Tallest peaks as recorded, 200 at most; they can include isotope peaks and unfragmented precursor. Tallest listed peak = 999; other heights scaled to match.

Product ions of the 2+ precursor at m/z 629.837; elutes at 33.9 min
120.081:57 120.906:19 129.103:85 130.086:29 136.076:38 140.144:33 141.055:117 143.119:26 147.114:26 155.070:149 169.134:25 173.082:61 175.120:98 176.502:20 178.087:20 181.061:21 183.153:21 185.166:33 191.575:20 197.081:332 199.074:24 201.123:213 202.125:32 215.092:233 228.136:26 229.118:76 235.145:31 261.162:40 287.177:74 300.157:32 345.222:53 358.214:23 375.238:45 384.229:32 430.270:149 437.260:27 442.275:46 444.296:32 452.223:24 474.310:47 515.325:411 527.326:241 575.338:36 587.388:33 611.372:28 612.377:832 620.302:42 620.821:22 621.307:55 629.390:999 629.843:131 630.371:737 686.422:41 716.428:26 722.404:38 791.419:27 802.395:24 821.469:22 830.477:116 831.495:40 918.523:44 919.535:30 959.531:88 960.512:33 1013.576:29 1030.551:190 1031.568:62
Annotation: 175.120 y1 +R, 375.238 y3 +LS, 474.310 y4 +V, 587.388 y5 +L, 716.428 y6 +E, 830.477 y7 +N, 959.531 y8 +E, 1030.551 y9 +A, 229.118 b2 +DI, 300.157 b3 +A, 358.214 y3-NH3, 201.123 a2, 620.821 precursor-H2O^2+, 629.843 precursor^2+, 202.125 a2 isotope
Interpretation: DIAENELVLSR
ID confidence: high, 99%
Other candidates: none found
PTMs: none
Elemental formula: C53H91N15O20
Calculated mass: 1257.6565 Da
Matched intensity: 17%
Bond coverage: 8 of 10
Neutral mass: 1257.659 Da
Residues the ladder does not order: D1-I2, L9-S10

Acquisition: The digest was prepared with trypsin. Mass spectrometer LTQ Orbitrap Elite, fragmentation HCD.